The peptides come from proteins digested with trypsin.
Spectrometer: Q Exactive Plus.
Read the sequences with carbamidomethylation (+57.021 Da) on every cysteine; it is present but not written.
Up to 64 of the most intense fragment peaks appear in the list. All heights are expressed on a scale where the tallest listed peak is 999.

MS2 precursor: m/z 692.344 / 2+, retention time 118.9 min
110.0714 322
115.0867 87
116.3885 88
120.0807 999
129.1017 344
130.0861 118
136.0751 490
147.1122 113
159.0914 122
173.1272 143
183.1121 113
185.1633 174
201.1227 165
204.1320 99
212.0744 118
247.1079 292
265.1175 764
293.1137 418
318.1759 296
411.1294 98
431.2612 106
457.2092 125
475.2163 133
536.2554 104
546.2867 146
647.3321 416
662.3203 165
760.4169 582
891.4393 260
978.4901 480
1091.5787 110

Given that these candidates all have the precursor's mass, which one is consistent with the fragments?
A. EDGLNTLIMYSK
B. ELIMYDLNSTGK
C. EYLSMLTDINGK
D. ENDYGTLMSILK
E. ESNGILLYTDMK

Candidate C, EYLSMLTDINGK. Counting the matched b and y ions gives 1 for A, 2 for B, 10 for C, 1 for D and 1 for E.

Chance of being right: 0.99
Ions assigned:
ion	m/z
y1-H2O	129.1017
y1-NH3	130.0861
imm. Y	136.0751
y1	147.1122
LS-CO internal	173.1272
LS-H2O internal	183.1121
LS internal	201.1227
y2	204.1320
a2	265.1175
b2	293.1137
y3	318.1759
y4	431.2612
b4-H2O	475.2163
y5	546.2867
y6	647.3321
y7	760.4169
y9	978.4901
y10	1091.5787